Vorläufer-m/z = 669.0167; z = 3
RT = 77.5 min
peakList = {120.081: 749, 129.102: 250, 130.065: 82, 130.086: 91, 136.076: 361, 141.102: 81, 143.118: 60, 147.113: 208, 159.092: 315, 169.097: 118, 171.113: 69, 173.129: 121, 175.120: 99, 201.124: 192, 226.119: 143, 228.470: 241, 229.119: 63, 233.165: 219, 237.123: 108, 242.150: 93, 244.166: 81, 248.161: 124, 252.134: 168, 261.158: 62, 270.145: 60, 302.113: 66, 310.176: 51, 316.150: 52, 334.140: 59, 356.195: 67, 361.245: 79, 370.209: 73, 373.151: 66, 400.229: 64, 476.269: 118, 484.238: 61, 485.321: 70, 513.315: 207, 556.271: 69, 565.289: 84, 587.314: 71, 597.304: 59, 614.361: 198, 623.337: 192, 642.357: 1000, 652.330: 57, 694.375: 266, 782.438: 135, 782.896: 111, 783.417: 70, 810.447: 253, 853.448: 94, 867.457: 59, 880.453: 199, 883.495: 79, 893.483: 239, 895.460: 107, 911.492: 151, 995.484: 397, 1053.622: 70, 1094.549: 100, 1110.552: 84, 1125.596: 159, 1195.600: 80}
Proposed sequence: RVSGLEPATVDWAFDLTK
Estimated confidence: 0.99
Mass error: -1.7 ppm
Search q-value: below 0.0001
From protein: N-alpha-acetyltransferase 40 (NAA40, Q86UY6)
Position in protein: 61-78
Taxon: Homo sapiens
Precursor neutral mass: 2004.028 Da
Explained peaks: b2-NH3 2+ 120.081, y1-H2O 129.102, y1-NH3 130.086, internal-PA-CO 141.102, internal-GL-CO 143.118, y1 147.113, immonium W 159.092, internal-PA 169.097, internal-GL 171.113, internal-TV-CO 173.129, internal-TV 201.124, internal-DL 229.119, y2 248.161, internal-PAT-H2O 252.134, internal-PAT 270.145, internal-DW 302.113, internal-TVD 316.150, internal-AFD 334.140, y3 361.245, b7 2+ 370.209, internal-DWA 373.151, b4 400.229, y4 476.269, internal-PATVD 484.238, a5 485.321, b5 513.315, a6 614.361, y5 623.337, b6 642.357, y6 694.375, b8 810.447, y7 880.453, a9 883.495, b9-H2O 893.483, b9 911.492, y8 995.484, y9 1094.549, b11 1125.596, y10 1195.600

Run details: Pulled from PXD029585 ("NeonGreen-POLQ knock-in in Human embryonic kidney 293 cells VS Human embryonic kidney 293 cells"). Sample: Homo sapiens. Experimental condition: strain: HEK-293T; material: nuclear extract; extract: mNeonGreen-Trap immunoprecipitation. Digestion enzyme: trypsin. For these measurements the instrument was Orbitrap Exploris 480 and fragmentation was done by HCD.